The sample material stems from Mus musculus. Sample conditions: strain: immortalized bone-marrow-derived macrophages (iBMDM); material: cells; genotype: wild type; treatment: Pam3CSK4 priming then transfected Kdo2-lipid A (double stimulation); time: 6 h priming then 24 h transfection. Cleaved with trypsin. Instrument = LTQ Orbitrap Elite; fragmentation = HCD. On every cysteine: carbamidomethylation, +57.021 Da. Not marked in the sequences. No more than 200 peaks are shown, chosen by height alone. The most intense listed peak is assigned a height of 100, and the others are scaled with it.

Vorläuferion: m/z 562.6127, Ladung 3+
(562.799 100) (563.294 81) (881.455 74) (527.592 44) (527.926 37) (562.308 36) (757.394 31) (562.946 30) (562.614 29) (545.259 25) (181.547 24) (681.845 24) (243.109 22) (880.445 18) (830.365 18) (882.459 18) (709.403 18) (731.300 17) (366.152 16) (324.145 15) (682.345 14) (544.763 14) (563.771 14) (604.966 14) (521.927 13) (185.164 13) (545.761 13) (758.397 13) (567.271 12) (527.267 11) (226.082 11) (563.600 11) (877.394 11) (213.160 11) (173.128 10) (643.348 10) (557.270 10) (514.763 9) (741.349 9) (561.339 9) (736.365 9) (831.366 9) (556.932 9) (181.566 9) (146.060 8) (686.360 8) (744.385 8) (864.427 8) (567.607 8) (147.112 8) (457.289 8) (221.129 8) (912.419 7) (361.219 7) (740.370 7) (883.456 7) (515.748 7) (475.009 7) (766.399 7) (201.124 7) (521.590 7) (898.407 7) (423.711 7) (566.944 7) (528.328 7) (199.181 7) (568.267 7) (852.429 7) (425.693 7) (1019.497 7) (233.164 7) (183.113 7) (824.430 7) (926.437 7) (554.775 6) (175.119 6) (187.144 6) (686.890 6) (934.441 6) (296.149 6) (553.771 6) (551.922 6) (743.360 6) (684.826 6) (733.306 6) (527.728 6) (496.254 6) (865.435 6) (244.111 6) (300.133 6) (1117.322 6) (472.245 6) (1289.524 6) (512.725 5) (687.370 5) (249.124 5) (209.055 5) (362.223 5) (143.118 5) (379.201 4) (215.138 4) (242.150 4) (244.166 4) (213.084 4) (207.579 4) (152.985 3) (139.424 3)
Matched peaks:
y1 147.112
y2 244.166
y4 457.289
y5 528.328
y6 643.348
y7 757.394
y7^2 379.201
y12^2 681.845
b2 324.145
b4 568.267
b5 731.300
b5^2 366.152
b6 830.365
y7-NH3 740.370
a2 296.149
prec-NH3^3 556.932
prec^3 562.614
prec-NH3^3 M+1 557.270
prec^3 M+1 562.946
y12^2 M+1 682.345
y7 M+1 758.397
b6 M+1 831.366
Candidate peptides:
1. HWPFM[Dioxidation]VVNDAGRPK, probability 90%
Mods: dioxidation on M5
Formula: C76H112N22O20S
Matched intensity: 22%
Bonds covered: 10 of 13
Organism: Mus musculus
Order not shown by the fragments: H1-W2, P3-F4, G11-R12